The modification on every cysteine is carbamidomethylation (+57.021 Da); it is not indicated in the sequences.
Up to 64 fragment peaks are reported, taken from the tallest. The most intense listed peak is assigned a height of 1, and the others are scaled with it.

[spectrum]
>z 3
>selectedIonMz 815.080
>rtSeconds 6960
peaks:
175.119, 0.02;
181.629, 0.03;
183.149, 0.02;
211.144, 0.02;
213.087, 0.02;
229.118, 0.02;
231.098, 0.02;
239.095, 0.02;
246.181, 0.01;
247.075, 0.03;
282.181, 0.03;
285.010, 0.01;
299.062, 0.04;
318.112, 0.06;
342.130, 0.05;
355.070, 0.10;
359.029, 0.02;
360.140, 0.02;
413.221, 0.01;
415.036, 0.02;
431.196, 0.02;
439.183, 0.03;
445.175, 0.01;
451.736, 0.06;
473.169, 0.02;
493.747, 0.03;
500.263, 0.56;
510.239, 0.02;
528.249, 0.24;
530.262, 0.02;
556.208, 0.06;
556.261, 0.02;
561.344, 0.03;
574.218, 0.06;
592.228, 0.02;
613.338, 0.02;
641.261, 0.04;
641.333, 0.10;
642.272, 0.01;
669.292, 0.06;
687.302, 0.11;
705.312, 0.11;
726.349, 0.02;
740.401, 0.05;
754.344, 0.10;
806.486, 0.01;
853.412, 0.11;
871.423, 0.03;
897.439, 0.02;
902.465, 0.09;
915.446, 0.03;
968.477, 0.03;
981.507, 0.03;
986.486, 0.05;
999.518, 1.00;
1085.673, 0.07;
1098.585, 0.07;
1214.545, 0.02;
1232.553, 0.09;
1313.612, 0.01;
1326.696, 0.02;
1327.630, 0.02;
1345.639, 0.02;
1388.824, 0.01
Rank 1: ETEMTLPIAMDLVPPEDMALVK - almost certain
Modifications: none; Elemental formula: C107H179N23O35S3; Share of listed intensity explained: 78%; Bonds covered: 13 of 21; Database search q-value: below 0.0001; Stretches of unproven order: E1-T2, M4-T5, P7-I8, P15-D17, M18-L20, V21-K22
Assigned peaks:
- 999.52: y9
- 500.26: y9++
- 528.25: internal PIAMD
- 687.30: b6-H2O
- 705.31: b6
- 641.33: internal PIAMDL
- 902.47: y8
- 1232.55: b11
- 1098.59: y10
- 318.11: internal AMD
- 574.22: b5-H2O
- 451.74: y8++
- 986.49: b9
- 342.13: b3-H2O
- 641.26: internal PPEDMA
- 282.18: internal PIA
- 439.18: internal PPED
- 247.08: internal MD
- 968.48: b9-H2O
- 915.45: b8
- 561.34: y5
- 981.51: y9-H2O
- 592.23: b5
- 897.44: b8-H2O
- 1214.55: b11-H2O
- 360.14: b3
- 431.20: internal IAMD
- 1327.63: b12-H2O
- 231.10: b2
- 183.15: internal LP-CO
- 229.12: internal DL
- 473.17: b4-H2O
- 211.14: internal LP
- 1345.64: b12
- 213.09: b2-H2O
- 1326.70: y12
- 246.18: y2
- 413.22: internal PIAM

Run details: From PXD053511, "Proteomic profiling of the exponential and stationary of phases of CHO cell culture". The sample was prepared from Cricetulus griseus. Experimental condition: strain: CHO-K1GS (non-antibody producing); material: cell pellet; medium: CD FortiCHO with 4 mM L-glutamine; treatment: cycloheximide before harvest; dose: 100 µg/ml for 5 min; time: 96 h (exponential phase). Digested with trypsin. Instrument: Orbitrap Eclipse; fragmentation: HCD.